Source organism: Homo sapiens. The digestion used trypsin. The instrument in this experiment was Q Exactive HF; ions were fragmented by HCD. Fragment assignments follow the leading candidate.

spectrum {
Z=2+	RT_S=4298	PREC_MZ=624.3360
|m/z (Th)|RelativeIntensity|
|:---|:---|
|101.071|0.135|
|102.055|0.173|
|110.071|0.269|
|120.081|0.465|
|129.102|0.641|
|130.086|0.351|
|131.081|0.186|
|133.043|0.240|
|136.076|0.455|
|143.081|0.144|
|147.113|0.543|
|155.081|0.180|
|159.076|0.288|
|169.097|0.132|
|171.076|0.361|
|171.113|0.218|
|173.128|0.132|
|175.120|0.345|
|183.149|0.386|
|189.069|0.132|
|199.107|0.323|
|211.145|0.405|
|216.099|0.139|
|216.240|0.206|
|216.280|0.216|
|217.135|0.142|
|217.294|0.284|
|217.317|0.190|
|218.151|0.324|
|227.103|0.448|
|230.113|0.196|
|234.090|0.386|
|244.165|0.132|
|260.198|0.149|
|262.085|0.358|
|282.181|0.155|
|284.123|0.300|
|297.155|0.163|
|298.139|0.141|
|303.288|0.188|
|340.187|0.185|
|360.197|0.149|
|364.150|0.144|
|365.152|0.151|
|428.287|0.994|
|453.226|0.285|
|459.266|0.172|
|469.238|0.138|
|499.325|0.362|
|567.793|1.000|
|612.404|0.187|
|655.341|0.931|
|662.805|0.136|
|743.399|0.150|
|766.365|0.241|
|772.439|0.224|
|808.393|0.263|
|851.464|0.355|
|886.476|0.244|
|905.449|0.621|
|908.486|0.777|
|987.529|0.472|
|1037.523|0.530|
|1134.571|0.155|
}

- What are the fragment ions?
  147.113 is y1 +K, 244.165 is y2 +P, 655.341 is y7, 851.464 is y9 +PV, 908.486 is y10 +G, 1037.523 is y11 +E, 1134.571 is y12 +P, 567.793 is y12++, 211.145 is b2 +LP, 340.187 is b3 +E, 129.102 is y1-H2O, 130.086 is y1-NH3, 183.149 is a2, 284.123 is int. PEG, 102.055 is imm. E

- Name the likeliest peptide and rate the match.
  LPEGPVPEGAGPK [99%]

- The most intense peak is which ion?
  The signal at m/z 567.793 is annotated y12++: the last 12 residues (PEGPVPEGAGPK), charge 2+.

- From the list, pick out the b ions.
  b2 and b3.

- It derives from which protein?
  Protein AHNAK2 (AHNAK2, Q8IVF2), residues 901 to 913.